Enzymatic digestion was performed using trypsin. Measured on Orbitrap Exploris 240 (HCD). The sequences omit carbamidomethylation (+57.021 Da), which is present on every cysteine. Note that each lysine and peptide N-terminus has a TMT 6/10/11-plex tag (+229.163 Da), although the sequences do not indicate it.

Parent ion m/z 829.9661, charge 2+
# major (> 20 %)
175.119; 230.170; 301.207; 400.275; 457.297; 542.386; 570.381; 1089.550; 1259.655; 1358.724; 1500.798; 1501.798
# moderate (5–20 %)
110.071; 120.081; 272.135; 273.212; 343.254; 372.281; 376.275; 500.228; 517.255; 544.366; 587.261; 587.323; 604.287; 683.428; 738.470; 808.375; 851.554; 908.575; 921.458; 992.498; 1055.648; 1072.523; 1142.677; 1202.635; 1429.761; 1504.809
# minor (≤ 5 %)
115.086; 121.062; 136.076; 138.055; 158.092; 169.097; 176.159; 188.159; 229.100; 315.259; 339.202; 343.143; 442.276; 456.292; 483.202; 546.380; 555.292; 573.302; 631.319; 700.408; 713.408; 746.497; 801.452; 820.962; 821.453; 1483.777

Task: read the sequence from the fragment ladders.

The neutral mass of the precursor (m/z 829.9661, 2+) is 1657.918 Da.

y ladder (C-terminus first), start = water + proton (19.018):
y1 175.119: +156.101 = R
y ion 517.255: +342.136 = an unread stretch
y ion 604.287: +87.032 = S
y ion 808.375: +204.088 = a gap that may be F + G (this step gives no order)
y ion 921.458: +113.083 = L/I
y ion 992.498: +71.040 = A
y ion 1089.550: +97.052 = P
y ion 1202.635: +113.085 = L/I
y ion 1259.655: +57.020 = G
y ion 1358.724: +99.069 = V
From the last y ion to the whole peptide (MH+): 300.20 = A with the terminal +229.16

b ions, from the N-terminus, starting at a proton (1.007):
b1 301.207: +300.200 = A with the terminal +229.16
b2 400.275: +99.068 = V
b3 457.297: +57.022 = G
b4 570.381: +113.084 = L/I
b6 738.470: +168.089 = a gap that may be A + P (this step gives no order)
b7 851.554: +113.084 = L/I
b8 908.575: +57.021 = G
b9 1055.648: +147.073 = F
b10 1142.677: +87.029 = S

Partial sequence: AVGLPALGFS(342.136 Da)R. I and L are not distinguished.

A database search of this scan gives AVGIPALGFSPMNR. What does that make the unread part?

Gap 342.136 -> PMN (342.136)
Peptide mass: 1657.918 Da (calculated).

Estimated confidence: 0.99
What each peak is: 120.081 Imm-F, 158.092 y1-NH3, 169.097 internal-PA, 175.119 y1, 229.100 internal-PM, 230.170 intact tag, 272.135 y2-NH3, 273.212 a1, 301.207 b1, 339.202 internal-GIPA, 343.143 internal-PMN, 372.281 a2, 400.275 b2, 457.297 b3, 500.228 y4-NH3, 517.255 y4, 542.386 a4, 570.381 b4, 573.302 internal-PALGFS, 587.261 y5-NH3, 604.287 y5, 738.470 b6, 808.375 y7, 820.962 precursor-H2O^2, 821.453 precursor-NH3^2, 851.554 b7, 908.575 b8, 921.458 y8, 992.498 y9, 1055.648 b9, 1072.523 y10-NH3, 1089.550 y10, 1142.677 b10, 1202.635 y11, 1259.655 y12, 1358.724 y13